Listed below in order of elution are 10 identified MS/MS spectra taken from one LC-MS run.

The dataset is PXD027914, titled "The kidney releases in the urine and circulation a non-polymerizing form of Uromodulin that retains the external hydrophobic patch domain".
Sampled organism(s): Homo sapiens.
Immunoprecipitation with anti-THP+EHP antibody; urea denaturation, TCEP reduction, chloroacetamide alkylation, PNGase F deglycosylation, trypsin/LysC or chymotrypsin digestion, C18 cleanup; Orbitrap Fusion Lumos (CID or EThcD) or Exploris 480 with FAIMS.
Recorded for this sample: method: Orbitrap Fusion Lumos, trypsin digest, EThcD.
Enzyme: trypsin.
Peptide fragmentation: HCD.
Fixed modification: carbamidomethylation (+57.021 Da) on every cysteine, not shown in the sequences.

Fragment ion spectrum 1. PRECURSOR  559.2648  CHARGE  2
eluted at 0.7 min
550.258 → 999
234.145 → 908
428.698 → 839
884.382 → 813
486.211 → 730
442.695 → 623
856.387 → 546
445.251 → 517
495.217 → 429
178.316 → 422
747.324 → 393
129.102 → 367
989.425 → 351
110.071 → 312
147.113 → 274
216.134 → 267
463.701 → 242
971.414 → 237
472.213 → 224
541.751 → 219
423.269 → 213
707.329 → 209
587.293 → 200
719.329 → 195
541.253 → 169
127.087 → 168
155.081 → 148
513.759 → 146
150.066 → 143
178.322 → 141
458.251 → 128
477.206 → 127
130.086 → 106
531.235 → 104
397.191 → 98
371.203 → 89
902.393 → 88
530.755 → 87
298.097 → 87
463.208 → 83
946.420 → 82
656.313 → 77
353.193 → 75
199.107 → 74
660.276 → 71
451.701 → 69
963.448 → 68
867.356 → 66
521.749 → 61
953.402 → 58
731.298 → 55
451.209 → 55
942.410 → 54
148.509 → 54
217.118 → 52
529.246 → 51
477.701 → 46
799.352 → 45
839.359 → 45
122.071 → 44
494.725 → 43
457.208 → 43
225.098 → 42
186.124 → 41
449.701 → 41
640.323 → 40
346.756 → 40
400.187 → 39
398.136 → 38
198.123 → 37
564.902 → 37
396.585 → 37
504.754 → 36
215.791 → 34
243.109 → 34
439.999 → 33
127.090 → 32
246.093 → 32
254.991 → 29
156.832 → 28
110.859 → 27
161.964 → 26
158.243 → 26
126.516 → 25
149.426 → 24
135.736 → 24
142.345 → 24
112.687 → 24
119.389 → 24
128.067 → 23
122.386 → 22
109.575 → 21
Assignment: GPFRECHSK
Estimated probability: 99%
Bonds covered: 7 of 8; Species: Homo sapiens; Neutral mass: 1116.515 Da
Assigned peaks: 110.071 (Imm-H), 127.087 (a2), 129.102 (y1-18), 130.086 (y1-17), 147.113 (y1), 155.081 (b2), 216.134 (y2-18), 217.118 (y2-17), 225.098 (int HS), 234.145 (y2), 298.097 (int CH), 353.193 (y3-18), 371.203 (y3), 442.695 (b7^2), 458.251 (b4), 477.206 (b8-18^2), 477.701 (b8-17^2), 486.211 (b8^2), 521.749 (y8-18^2), 530.755 (y8^2), 531.235 (y4), 550.258 (parent-18^2), 587.293 (b5), 660.276 (y5), 719.329 (a6), 747.324 (b6), 799.352 (y6-17), 856.387 (a7), 867.356 (b7-17), 884.382 (b7), 946.420 (y7-17), 953.402 (b8-18), 963.448 (y7), 971.414 (b8)

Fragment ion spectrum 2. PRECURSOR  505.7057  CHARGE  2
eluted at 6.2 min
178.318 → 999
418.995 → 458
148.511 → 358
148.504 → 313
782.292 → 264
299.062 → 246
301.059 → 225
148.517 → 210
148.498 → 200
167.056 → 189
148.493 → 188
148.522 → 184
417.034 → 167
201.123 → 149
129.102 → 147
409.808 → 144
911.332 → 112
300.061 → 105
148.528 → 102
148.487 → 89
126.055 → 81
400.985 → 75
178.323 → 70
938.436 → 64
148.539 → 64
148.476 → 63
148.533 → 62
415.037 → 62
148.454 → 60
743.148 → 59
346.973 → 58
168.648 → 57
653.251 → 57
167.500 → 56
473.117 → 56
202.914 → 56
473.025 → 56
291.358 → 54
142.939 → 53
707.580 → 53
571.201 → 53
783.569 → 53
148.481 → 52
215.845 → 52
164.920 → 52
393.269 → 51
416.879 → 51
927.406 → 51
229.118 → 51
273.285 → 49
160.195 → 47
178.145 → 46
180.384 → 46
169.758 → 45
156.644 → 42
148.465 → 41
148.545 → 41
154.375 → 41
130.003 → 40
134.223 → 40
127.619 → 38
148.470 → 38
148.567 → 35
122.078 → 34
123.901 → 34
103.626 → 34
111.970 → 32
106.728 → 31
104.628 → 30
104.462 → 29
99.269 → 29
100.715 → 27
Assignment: VEETCGCR
Estimated probability: 90%
Bonds covered: 3 of 7; Species: Homo sapiens; Neutral mass: 1009.397 Da
Assigned peaks: 201.123 (a2), 229.118 (b2), 653.251 (y5), 782.292 (y6), 911.332 (y7)

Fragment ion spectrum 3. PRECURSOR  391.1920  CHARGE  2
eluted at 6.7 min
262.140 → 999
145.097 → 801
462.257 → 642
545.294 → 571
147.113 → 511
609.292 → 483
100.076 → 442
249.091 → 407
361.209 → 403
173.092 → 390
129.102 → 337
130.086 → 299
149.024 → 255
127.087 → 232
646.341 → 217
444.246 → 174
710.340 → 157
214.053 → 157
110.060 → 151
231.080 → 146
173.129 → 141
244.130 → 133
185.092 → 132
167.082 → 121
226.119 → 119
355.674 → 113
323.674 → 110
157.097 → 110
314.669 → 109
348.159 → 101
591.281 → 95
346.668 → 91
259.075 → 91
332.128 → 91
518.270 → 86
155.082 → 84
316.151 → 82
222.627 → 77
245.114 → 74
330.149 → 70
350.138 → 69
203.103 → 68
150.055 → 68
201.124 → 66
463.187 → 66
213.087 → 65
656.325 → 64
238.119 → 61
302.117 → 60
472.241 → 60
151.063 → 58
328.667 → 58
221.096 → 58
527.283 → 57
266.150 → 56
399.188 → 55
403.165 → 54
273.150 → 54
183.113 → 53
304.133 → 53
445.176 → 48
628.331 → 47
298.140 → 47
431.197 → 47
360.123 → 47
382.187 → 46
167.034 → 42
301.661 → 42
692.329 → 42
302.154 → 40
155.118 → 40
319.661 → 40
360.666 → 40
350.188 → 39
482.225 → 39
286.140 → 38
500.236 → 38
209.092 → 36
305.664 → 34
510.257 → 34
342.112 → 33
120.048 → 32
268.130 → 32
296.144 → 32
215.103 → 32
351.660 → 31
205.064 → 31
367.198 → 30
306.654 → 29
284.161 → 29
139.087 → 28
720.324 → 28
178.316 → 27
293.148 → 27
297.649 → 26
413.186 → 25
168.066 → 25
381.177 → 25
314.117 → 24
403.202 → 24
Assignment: ATM(ox)TVDK
Estimated probability: 99%
Bonds covered: 6 of 6; Neutral mass: 780.369 Da
Assigned peaks: 129.102 (y1-18), 130.086 (y1-17), 145.097 (a2), 147.113 (y1), 155.082 (b2-18), 173.092 (b2), 173.129 (int TV-28), 183.113 (int TV-18), 201.124 (int TV), 215.103 (int VD), 221.096 (int TM(ox)-28), 222.627 (y4-18^2), 231.080 (int TM(ox)-18), 244.130 (y2-18), 245.114 (y2-17), 249.091 (int TM(ox)), 262.140 (y2), 296.144 (y5-18^2), 298.140 (int TVD-18), 302.117 (b3-18), 316.151 (int TVD), 323.674 (y6-64^2), 330.149 (int M(ox)TV-18), 332.128 (int TM(ox)T-18), 346.668 (y6-18^2), 348.159 (int M(ox)TV), 350.138 (int TM(ox)T), 355.674 (y6^2), 361.209 (y3), 382.187 (parent-18^2), 403.165 (b4-18), 444.246 (y4-18), 462.257 (y4), 463.187 (int M(ox)TVD), 545.294 (y5-64), 591.281 (y5-18), 609.292 (y5), 646.341 (y6-64), 692.329 (y6-18), 710.340 (y6)

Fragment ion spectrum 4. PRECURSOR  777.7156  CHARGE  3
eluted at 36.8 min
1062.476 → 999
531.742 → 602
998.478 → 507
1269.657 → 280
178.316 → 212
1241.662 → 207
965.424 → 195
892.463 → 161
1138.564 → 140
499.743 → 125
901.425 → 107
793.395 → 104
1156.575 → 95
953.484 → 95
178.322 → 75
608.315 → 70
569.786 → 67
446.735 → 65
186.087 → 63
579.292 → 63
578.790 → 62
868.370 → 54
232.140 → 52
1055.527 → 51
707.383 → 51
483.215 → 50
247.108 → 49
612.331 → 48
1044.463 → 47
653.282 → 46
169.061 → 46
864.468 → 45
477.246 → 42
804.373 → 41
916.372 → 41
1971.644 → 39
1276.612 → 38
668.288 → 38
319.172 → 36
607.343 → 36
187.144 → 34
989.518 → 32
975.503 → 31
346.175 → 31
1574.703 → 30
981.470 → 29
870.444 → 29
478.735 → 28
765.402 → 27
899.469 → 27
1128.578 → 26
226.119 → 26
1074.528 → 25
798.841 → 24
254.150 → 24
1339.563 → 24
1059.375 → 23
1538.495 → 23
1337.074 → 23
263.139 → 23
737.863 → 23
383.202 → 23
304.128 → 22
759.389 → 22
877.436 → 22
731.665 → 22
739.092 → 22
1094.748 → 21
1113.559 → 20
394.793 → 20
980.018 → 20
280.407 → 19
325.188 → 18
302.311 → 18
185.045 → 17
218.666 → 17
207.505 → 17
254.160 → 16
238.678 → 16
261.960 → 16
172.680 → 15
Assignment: GQPREPQVYTLPPSQEEM(ox)TK
Estimated probability: 90%
Bonds covered: 9 of 19; Species: Homo sapiens; Neutral mass: 2330.125 Da
Assigned peaks: 169.061 (b2-17), 186.087 (b2), 226.119 (int QP), 254.160 (int PR), 263.139 (int VY), 325.188 (int PQV), 383.202 (int PRE), 446.735 (b8^2), 483.215 (y8^2), 499.743 (y9-64^2), 531.742 (y9^2), 569.786 (b10-18^2), 578.790 (b10^2), 579.292 (b10^2+i), 608.315 (int PREPQ), 653.282 (y5), 668.288 (int PPSQEE), 707.383 (int PREPQV), 765.402 (a7), 793.395 (b7), 804.373 (y7-64), 864.468 (a8), 868.370 (y7), 892.463 (b8), 901.425 (y8-64), 965.424 (y8), 998.478 (y9-64), 1044.463 (y9-18), 1055.527 (b9), 1062.476 (y9), 1128.578 (a10), 1138.564 (b10-18), 1156.575 (b10), 1241.662 (a11), 1269.657 (b11), 1276.612 (y11)

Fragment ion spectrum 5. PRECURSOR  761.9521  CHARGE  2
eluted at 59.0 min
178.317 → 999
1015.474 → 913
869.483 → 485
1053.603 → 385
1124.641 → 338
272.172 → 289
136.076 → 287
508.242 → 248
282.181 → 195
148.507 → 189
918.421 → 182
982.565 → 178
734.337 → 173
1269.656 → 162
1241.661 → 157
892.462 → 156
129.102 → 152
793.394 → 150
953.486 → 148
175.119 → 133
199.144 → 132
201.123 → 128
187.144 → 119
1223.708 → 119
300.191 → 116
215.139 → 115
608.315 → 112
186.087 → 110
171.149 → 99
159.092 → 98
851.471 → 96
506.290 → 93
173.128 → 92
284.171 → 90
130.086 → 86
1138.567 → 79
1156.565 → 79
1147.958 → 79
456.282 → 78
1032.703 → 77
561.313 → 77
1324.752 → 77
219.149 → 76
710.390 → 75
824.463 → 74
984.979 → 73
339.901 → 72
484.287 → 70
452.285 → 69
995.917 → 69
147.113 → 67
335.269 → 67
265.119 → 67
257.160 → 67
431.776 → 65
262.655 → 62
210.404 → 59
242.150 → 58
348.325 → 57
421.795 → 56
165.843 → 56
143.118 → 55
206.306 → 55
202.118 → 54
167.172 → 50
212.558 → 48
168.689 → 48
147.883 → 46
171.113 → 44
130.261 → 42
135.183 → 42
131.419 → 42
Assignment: VVTVAALGTNISIHK
Estimated probability: 99%
Bonds covered: 9 of 14; Species: Homo sapiens; Neutral mass: 1521.890 Da
Assigned peaks: 129.102 (y1-18), 130.086 (y1-17), 147.113 (y1), 171.149 (a2), 199.144 (b2), 242.150 (int VAA), 282.181 (b3-18), 284.171 (y2), 300.191 (b3), 452.285 (b5-18), 484.287 (y4), 851.471 (y8-18), 869.483 (y8), 982.565 (y9), 1053.603 (y10), 1124.641 (y11), 1223.708 (y12), 1324.752 (y13)

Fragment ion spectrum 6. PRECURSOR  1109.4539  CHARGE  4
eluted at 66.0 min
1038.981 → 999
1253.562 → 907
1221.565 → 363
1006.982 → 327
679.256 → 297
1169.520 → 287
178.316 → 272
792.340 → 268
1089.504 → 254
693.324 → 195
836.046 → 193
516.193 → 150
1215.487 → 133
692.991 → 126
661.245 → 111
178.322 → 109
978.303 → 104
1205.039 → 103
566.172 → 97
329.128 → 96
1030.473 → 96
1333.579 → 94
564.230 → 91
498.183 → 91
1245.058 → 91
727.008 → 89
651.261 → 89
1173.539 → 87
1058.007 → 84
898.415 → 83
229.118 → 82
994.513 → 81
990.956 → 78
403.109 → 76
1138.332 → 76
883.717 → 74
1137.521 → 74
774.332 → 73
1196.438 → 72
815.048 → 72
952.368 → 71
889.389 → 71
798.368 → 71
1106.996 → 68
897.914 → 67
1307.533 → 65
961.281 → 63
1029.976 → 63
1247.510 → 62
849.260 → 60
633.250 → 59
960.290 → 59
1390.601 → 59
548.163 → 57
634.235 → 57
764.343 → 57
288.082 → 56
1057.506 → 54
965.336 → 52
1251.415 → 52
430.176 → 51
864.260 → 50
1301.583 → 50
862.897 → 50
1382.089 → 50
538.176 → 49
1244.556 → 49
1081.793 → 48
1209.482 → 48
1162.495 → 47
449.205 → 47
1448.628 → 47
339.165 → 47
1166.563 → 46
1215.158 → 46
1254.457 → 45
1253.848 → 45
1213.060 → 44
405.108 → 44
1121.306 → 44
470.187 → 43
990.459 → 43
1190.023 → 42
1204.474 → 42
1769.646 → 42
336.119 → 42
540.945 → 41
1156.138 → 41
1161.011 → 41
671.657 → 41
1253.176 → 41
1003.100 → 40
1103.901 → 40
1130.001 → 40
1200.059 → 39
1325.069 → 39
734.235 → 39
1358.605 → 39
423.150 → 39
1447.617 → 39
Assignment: LDDGDYLCEDGCQNNCPACTPGQAQHYEGDRLCGM(ox)LTK
Estimated probability: 99%
Bonds covered: 19 of 37; Species: Homo sapiens; Neutral mass: 4433.786 Da
Assigned peaks: 229.118 (b2), 288.082 (int DDG), 329.128 (int CPA), 336.119 (int GDY), 403.109 (int DDGD), 405.108 (int CED), 430.176 (int PACT), 449.205 (int GDYL), 498.183 (b5-18), 516.193 (b5), 651.261 (a6), 661.245 (b6-18), 679.256 (b6), 692.991 (y18^3), 693.324 (y18^3+i), 764.343 (a7), 774.332 (b7-18), 792.340 (b7), 798.368 (y13^2), 836.046 (y22^3), 889.389 (y23^3), 897.914 (y15^2), 898.415 (y15^2+i), 952.368 (b8), 990.459 (y17^2), 990.956 (y17^2+i), 994.513 (y8), 1006.982 (y18-64^2), 1029.976 (y18-18^2), 1030.473 (y18-17^2), 1038.981 (y18^2), 1057.506 (y19-64^2), 1058.007 (y19-64^2+i), 1089.504 (y19^2), 1137.521 (y20-64^2), 1161.011 (y20-17^2), 1166.563 (y10), 1169.520 (y20^2), 1196.438 (b10), 1205.039 (y21^2), 1215.158 (y31^3), 1215.487 (y31^3+i), 1221.565 (y22-64^2), 1244.556 (y22-18^2), 1245.058 (y22-17^2), 1253.562 (y22^2), 1301.583 (y23-64^2), 1325.069 (y23-17^2), 1333.579 (y23^2), 1358.605 (y24-64^2), 1382.089 (y24-17^2), 1390.601 (y24^2), 1447.617 (y25^2), 1769.646 (b15)

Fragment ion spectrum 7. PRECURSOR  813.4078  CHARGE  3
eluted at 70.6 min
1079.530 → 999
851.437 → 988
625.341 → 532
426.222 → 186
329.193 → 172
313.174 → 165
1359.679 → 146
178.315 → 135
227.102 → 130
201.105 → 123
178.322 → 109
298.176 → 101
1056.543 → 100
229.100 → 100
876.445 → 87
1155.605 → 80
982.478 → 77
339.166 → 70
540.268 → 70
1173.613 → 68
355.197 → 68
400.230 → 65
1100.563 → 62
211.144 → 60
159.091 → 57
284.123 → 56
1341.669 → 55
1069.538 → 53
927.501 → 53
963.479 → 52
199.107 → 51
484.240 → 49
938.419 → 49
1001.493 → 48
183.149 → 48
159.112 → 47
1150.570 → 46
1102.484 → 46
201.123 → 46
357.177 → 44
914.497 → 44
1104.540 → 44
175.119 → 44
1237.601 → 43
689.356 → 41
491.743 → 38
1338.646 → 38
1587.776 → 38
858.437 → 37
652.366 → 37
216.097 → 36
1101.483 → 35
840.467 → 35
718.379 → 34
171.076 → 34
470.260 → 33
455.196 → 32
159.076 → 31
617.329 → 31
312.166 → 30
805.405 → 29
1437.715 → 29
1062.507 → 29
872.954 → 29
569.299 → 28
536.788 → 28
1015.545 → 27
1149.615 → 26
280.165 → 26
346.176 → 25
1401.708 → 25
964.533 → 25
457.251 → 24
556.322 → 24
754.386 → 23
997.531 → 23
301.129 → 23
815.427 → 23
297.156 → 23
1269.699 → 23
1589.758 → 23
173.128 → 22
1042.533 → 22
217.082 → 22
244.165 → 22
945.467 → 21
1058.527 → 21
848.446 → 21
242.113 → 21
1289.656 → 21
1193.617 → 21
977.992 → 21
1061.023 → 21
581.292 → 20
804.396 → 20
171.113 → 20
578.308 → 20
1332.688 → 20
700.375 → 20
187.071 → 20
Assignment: GEPLSPEKYVTSAPMPEPQAPGR
Estimated probability: 99%
Bonds covered: 16 of 22; Species: Homo sapiens; Neutral mass: 2437.202 Da
Assigned peaks: 159.076 (a2), 173.128 (int LS-28), 175.119 (y1), 183.149 (int PL-28), 187.071 (b2), 199.107 (int EP-28), 201.105 (int PM-28), 201.123 (int LS), 211.144 (int PL), 227.102 (int EP), 229.100 (int PM), 280.165 (int PLS-18), 284.123 (b3), 297.156 (int PQA), 298.176 (int PLS), 312.166 (y3-17), 313.174 (y6^2), 329.193 (y3), 355.197 (int PEK), 357.177 (int TSAP), 400.230 (y4), 426.222 (y8^2), 455.196 (int PMPE), 484.240 (b5), 491.743 (y9^2), 540.268 (y10^2), 581.292 (b6), 617.329 (int PEKYV), 625.341 (y6), 652.366 (int PLSPEK), 718.379 (int PEKYVT), 754.386 (y7), 851.437 (y8), 977.992 (y18^2), 982.478 (y9), 1001.493 (b9), 1062.507 (y10-17), 1069.538 (y20-17^2), 1079.530 (y10), 1100.563 (b10), 1150.570 (y11), 1237.601 (y12), 1338.646 (y13), 1341.669 (b13-18), 1359.679 (b13), 1437.715 (y14), 1587.776 (b15)

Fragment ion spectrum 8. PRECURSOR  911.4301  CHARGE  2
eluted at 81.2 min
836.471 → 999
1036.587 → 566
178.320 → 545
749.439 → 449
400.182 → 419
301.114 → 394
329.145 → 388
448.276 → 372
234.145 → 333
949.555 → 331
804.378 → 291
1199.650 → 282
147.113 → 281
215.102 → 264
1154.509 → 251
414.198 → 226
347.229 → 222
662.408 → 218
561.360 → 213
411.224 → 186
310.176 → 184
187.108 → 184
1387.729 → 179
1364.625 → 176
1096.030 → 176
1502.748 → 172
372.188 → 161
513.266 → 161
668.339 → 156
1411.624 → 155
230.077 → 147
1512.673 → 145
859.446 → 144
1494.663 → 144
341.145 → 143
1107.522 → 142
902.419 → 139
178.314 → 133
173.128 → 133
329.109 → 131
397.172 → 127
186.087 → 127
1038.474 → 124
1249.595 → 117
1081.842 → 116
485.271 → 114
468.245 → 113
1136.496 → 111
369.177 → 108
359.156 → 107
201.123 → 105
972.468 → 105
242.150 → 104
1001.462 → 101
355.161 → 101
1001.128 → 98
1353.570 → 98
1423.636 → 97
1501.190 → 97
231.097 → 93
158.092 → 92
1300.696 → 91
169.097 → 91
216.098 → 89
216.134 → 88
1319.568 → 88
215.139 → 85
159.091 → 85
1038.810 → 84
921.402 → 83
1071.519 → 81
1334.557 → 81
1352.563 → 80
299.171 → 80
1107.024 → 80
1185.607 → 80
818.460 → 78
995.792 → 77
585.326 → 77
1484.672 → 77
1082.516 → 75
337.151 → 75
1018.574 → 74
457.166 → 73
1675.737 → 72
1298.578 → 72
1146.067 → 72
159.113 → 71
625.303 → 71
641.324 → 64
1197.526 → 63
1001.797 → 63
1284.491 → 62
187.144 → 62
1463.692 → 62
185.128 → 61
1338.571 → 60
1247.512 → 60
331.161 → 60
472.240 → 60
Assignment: VDGSVDFYRDWATYK
Estimated probability: 99%
Bonds covered: 8 of 14; Species: Homo sapiens; Neutral mass: 1820.846 Da
Assigned peaks: 147.113 (y1), 159.091 (Imm-W), 187.108 (a2), 215.102 (b2), 310.176 (y2), 331.161 (a4), 341.145 (b4-18), 359.156 (b4), 411.224 (y3), 625.303 (y9^2), 668.339 (y5), 804.378 (y13^2), 902.419 (parent-18^2), 1136.496 (b10-18), 1154.509 (b10), 1249.595 (y9), 1364.625 (y10), 1411.624 (b12), 1463.692 (y11), 1484.672 (a13), 1494.663 (b13-18), 1512.673 (b13), 1675.737 (b14)

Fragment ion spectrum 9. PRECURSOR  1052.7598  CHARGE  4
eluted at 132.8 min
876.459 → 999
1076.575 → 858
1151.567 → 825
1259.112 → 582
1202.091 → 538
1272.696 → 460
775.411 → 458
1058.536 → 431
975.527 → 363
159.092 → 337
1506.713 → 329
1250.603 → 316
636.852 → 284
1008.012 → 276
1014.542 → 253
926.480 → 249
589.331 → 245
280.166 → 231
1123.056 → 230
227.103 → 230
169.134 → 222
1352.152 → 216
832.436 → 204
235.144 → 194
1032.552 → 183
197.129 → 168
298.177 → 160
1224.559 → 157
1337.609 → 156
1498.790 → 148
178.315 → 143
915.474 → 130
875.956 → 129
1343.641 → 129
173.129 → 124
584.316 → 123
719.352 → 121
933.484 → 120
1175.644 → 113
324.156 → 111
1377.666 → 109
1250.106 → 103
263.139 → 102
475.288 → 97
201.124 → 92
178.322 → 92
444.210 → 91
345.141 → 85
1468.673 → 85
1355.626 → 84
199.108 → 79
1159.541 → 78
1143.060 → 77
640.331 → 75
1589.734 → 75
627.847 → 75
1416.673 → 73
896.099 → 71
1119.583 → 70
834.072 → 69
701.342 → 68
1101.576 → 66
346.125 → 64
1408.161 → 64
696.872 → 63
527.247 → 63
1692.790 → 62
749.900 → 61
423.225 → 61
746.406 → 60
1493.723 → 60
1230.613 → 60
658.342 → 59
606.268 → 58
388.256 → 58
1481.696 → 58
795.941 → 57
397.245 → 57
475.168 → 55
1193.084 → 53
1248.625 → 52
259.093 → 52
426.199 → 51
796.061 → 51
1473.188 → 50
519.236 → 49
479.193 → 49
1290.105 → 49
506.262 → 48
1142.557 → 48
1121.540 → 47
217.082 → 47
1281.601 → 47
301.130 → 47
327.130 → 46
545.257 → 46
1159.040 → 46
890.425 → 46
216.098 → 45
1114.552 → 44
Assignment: YFAHSILTVSEEEWNTGQTYTCVVAHEALPNRVTER
Estimated probability: 99%
Bonds covered: 18 of 35; Species: Homo sapiens; Neutral mass: 4207.010 Da
Assigned peaks: 159.092 (Imm-W), 346.125 (int SEE), 475.168 (int SEEE), 519.236 (b4), 606.268 (b5), 696.872 (y12^2), 701.342 (b6-18), 719.352 (b6), 746.406 (y13^2), 795.941 (y14^2), 832.436 (b7), 875.956 (y15^2), 915.474 (b8-18), 926.480 (y16^2), 933.484 (b8), 1008.012 (y17^2), 1014.542 (b9-18), 1032.552 (b9), 1058.536 (y18^2), 1101.576 (b10-18), 1119.583 (b10), 1142.557 (y20-17^2), 1143.060 (y20-17^2+i), 1193.084 (y21-17^2), 1230.613 (y32^3), 1248.625 (b11), 1250.106 (y22-17^2), 1377.666 (b12), 1506.713 (b13), 1692.790 (b14)

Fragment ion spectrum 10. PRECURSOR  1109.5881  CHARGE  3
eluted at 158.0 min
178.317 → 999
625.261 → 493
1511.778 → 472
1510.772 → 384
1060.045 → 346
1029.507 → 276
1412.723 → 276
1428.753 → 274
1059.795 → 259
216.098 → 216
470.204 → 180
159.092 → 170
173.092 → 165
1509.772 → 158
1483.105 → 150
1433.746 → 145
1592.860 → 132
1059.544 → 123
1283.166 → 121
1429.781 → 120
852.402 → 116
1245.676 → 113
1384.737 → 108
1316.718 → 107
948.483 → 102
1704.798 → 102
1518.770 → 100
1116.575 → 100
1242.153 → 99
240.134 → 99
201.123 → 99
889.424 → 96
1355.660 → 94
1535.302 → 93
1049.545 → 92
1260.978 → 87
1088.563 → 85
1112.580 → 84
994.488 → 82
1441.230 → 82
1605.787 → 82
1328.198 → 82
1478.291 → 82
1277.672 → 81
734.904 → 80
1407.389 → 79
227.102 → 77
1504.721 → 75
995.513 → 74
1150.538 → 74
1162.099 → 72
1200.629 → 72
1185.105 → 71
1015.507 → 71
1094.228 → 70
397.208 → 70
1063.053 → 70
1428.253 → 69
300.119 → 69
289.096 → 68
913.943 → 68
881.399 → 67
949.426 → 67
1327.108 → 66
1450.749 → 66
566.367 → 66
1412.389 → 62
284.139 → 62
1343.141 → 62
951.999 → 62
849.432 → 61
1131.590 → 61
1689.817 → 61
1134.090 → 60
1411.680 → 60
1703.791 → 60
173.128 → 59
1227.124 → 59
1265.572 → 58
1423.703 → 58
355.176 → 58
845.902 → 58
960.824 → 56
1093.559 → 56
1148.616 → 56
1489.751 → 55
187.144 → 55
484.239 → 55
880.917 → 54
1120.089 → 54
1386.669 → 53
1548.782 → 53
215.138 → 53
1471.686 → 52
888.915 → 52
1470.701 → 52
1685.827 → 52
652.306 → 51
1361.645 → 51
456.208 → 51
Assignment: EKDVSLTAFVLIALHEAKDICEAQVNSLGR
Estimated probability: 90%
Bonds covered: 10 of 29; Species: Bos taurus; Neutral mass: 3325.742 Da
Assigned peaks: 240.134 (b2-18), 913.943 (y16^2), 1242.153 (b22^2), 1277.672 (b23^2), 1328.198 (y24^2), 1361.645 (y12), 1384.737 (y25^2), 1428.253 (y26^2), 1489.751 (y13), 1535.302 (y28^2), 1689.817 (y15)